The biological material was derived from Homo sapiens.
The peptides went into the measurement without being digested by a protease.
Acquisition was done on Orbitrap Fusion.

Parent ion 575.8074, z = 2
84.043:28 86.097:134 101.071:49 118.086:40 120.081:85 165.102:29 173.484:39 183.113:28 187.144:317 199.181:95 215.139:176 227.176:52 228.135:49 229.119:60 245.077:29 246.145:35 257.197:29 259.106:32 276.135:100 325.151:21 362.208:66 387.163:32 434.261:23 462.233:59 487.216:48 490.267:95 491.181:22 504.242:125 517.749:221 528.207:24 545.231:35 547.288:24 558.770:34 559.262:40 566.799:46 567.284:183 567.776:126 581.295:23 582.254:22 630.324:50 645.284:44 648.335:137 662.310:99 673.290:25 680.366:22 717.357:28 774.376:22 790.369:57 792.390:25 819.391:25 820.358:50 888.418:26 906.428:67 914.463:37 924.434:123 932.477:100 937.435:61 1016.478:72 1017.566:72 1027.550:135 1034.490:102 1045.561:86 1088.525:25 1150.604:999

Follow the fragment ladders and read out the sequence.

Precursor m/z 575.8074, charge 2+, neutral mass 1149.600 Da.

y series read C-terminus first; origin at water plus a proton (19.018):
y ion 434.261: +415.243 = a stretch that the mass alone does not identify
y ion 581.295: +147.034 = M(+15.99)
y ion 680.366: +99.071 = V
y ion 924.434: +244.068 = possibly D + E (order not shown)
Step from the final y ion to the whole peptide (MH+): 226.17 = tentatively L/I + L/I

b ions read from the N-terminal end; the starting point is a proton (1.007):
b2 227.176: +226.169 = tentatively L/I + L/I
b ion 932.477: +705.301 = a stretch that the mass alone does not identify
b ion 1045.561: +113.084 = L/I
The last b ion falls 87.04 short of MH+ minus water, which corresponds to S

The complement of y 434.261 lies 215.12 from b 932.477: possibly K + S (order not shown)

Together the steps give <gap 226.169><gap 244.068>VM(ox)<gap 215.12>LS, with each open stretch written as its mass. Read L as L or I.

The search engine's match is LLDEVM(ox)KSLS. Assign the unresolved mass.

- LL: calculated 226.168, observed 226.169
- DE: calculated 244.070, observed 244.068
- KS: calculated 215.127, observed 215.12
Whole peptide: calculated 1149.595 Da, measured 1149.600.

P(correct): 99%
Explained peaks: precursor (1150.604) | b9-H2O (1027.550) | immonium L/I (86.097) | y8 (924.434) | b8 (932.477) | a2 (199.181) | b9 (1045.561) | a9 (1017.566) | y8-H2O (906.428) | b2 (227.176) | precursor-H2O++ (566.799) | b8-H2O (914.463) | immonium E-H2O (84.043) | y5 (581.295) | y4 (434.261) | int DEVM(ox) (491.181) | y6 (680.366)
Likely interfering peptide: TIFQGTSGNQV, 2+, precursor 576.29. Ions: y1 (118.086) | b2 (215.139) | y2 (246.145) | b3 (362.208) | b4 (490.267) | y5 (504.242) | b5 (547.288) | b6 (648.335) | y7 (662.310) | y8 (790.369) | b8 (792.390) | y9 (937.435) | b10 (1034.490)